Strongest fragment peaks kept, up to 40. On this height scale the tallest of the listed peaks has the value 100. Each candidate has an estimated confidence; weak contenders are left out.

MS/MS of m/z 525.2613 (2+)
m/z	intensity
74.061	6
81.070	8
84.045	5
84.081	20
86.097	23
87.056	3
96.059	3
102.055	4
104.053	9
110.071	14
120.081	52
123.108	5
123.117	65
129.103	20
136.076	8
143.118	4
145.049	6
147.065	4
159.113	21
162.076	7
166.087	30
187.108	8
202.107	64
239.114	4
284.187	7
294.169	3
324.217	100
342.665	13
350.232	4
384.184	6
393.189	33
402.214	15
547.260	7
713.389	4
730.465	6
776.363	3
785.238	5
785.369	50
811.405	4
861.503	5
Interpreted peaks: 74.06 (a1+); 110.07 (immonium H); 120.08 (immonium F); 166.09 (y1+); 239.11 (b2+); 384.18 (b7-H2O++); 393.19 (b7++); 785.37 (b7+); 811.41 (y7+)
Call: THRAFGDVF
Conf.: 90%
Modifications: none | Theoretical neutral mass: 1048.5090 Da | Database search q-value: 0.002 | Residues the ladder does not order: T1-H2, R3-D7

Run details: The sample under study is from Homo sapiens. Conditions of this sample: material: kidney tumour tissue; clinical group: renal cell carcinoma; extract: HLA class I immunopeptides (W6/32 immunoprecipitation); fraction: 3. These peptides were analyzed without prior protease digestion. Mass spectrometer used: Q Exactive HF.